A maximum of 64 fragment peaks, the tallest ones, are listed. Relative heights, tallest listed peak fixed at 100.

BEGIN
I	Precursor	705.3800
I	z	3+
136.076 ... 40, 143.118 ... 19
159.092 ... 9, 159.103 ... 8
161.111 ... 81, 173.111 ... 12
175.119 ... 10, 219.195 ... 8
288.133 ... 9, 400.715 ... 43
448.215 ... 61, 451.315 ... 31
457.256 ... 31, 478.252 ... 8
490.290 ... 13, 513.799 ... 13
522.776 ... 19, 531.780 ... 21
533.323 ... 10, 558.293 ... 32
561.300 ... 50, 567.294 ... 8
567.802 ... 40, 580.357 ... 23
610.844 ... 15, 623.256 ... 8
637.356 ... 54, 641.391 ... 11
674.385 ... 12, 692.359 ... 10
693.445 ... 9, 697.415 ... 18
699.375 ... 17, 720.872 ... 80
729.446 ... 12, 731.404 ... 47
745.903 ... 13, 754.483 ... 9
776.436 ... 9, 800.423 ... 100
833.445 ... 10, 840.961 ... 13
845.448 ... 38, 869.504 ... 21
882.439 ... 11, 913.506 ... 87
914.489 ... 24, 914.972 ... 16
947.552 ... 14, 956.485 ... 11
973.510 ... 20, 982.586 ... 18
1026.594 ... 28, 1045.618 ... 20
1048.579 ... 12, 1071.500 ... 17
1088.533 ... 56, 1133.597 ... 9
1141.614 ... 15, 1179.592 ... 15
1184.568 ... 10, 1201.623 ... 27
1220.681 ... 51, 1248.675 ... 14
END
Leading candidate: (itraq8)-NAFYILDQNGLLGTDR (confidence 99%)
Modified residues: an iTRAQ 8-plex tag on the N-terminus | Formula: C87[13C]7H148N25[15N]O29 | Calculated mass: 2113.1111 Da | Precursor mass error: +3.4 ppm | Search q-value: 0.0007 | From protein: Malic enzyme (ME1, B7FRZ7) | Protein's organism: Phaeodactylum tricornutum | Neutral mass: 2113.118 Da | Order not fixed by the main ion series: N1-A2, G13-D15
Marked peaks:
800.423,b(4)
913.506,b(5)
448.215,y(4)
1088.533,y(10)
637.356,b(3)
561.300,y(5)
731.404,y(7)
136.076,imm(Y)
845.448,y(8)
1026.594,b(6)
1201.623,y(11)
973.510,y(9)
699.375,precursor-H2O³⁺
1071.500,y(10)-NH3
1141.614,b(7)
490.290,b(2)
674.385,y(6)
956.485,y(9)-NH3
175.119,y(1)
478.252,y(9)-H2O²⁺

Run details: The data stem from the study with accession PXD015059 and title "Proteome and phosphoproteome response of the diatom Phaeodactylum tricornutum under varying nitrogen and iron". organism=Phaeodactylum tricornutum. Conditions of this sample: material: cells. The digesting enzyme was trypsin. The measurements were made on LTQ Orbitrap Velos.